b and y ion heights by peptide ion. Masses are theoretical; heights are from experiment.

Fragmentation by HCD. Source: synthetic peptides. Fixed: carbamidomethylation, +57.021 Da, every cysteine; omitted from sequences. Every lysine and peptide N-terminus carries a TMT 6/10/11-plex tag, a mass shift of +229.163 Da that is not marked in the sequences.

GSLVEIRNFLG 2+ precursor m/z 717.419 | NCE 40
189.123 7 y2
287.192 15 b1
336.192 1 y3
374.224 29 b2
450.235 1 y4
487.308 56 b3
492.806 19 b7++
549.827 8 b8++
586.376 59 b4
606.336 8 y5
623.361 7 b9++
679.903 4 b10++
715.419 100 b5
719.420 54 y6
828.503 14 b6
848.462 7 y7
947.531 5 y8
984.604 1 b7
1060.615 6 y9
1147.647 4 y10

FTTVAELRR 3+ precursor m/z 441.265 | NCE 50
166.114 2 y2++
175.119 100 y1
222.656 13 y3++
322.696 1 y5++
331.220 2 y2
372.230 1 y6++
377.239 68 b1
444.304 4 y3
478.286 45 b2
579.334 22 b3
644.384 3 y5
678.402 5 b4
743.452 1 y6
749.440 3 b5

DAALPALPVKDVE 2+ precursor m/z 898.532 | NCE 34
345.197 25 b1
416.234 27 b2
458.271 2 y6++
487.271 99 b3
598.858 1 y9++
600.355 100 b4
697.408 4 b5
717.958 8 b10++
719.414 10 y4
768.445 17 b6
775.471 31 b11++
818.482 1 y5
825.006 8 b12++
881.529 16 b7
915.535 43 y6
1028.619 7 y7
1077.651 1 b9
1099.656 3 y8
1196.709 48 y9
1309.793 5 y10
1380.830 2 y11
1451.867 2 y12

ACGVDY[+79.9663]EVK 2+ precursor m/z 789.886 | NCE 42
301.207 64 b1
376.276 100 y1
461.238 35 b2
475.344 39 y2
518.259 40 b3
604.387 12 y3
617.328 27 b4
732.355 75 b5
847.416 14 y4
962.443 8 y5
975.384 9 b6
1104.427 15 b7
1118.533 2 y7
1203.495 3 b8

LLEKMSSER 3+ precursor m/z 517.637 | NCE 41
175.119 100 y1
304.162 6 y2
343.254 38 b1
391.194 7 y3
456.338 21 b2
471.823 44 b4++
478.226 12 y4
483.766 11 y6++
537.343 19 b5++
548.287 7 y7++
580.859 15 b6++
585.381 22 b3
604.829 22 y8++
609.266 11 y5
624.375 10 b7++
688.897 25 b8++
966.524 2 y6
1095.567 3 y7
1208.651 4 y8

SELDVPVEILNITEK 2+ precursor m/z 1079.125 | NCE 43
317.202 9 b1
376.276 16 y1
446.245 24 b2
505.318 8 y2
559.329 10 b3
606.366 13 y3
674.356 100 b4
719.450 5 y4
773.424 22 b5
833.493 5 y5
870.477 3 b6
946.577 4 y6
969.545 3 b7
1059.661 1 y7
1098.588 6 b8
1211.672 1 b9
1384.825 3 y10

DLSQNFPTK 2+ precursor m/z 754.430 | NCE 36
345.197 48 b1
376.276 28 y1
418.247 2 y5++
458.281 25 b2
477.323 7 y2
545.313 20 b3
574.376 100 y3
673.372 22 b4
721.445 30 y4
787.415 54 b5
835.488 19 y5
934.483 43 b6
963.546 7 y6
1031.536 2 b7
1050.578 17 y7
1132.584 4 b8
1163.662 11 y8

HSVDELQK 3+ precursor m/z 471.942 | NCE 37
184.118 6 b1++
227.634 15 b2++
252.671 4 y2++
277.168 5 b3++
334.682 72 b4++
367.229 40 b1
376.276 88 y1
399.203 20 b5++
454.261 50 b2
455.745 2 b6++
504.334 100 y2
553.330 18 b3
617.418 19 y3
668.357 64 b4
746.461 5 y4
797.399 52 b5
861.488 5 y5
910.483 4 b6

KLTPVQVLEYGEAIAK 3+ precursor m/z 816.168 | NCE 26
376.276 20 y1
401.284 6 b3++
447.313 53 y2
490.784 2 y7++
499.344 6 b5++
555.306 1 y8++
560.397 34 y3
563.373 23 b6++
611.848 2 y9++
612.908 45 b7++
631.434 27 y4
669.450 46 b8++
733.971 100 b9++
760.477 14 y5
815.503 86 b10++
817.498 41 y6
823.472 1 y13++
844.013 27 b11++
908.535 49 b12++
944.053 60 b13++
980.561 25 y7
997.681 3 b5
1000.595 33 b14++
1036.114 14 b15++
1109.604 17 y8
1125.740 3 b6
1222.688 8 y9
1224.808 4 b7
1321.756 3 y10
1337.892 3 b8
1466.935 3 b9

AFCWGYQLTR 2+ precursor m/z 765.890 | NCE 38
175.119 90 y1
276.167 14 y2
301.207 93 b1
389.251 13 y3
448.276 42 b2
517.309 17 y4
608.306 58 b3
680.373 9 y5
737.394 33 y6
794.386 25 b4
851.407 100 b5
923.473 35 y7
1014.471 42 b6
1083.504 33 y8
1142.529 34 b7
1230.572 46 y9
1255.613 5 b8
1356.661 11 b9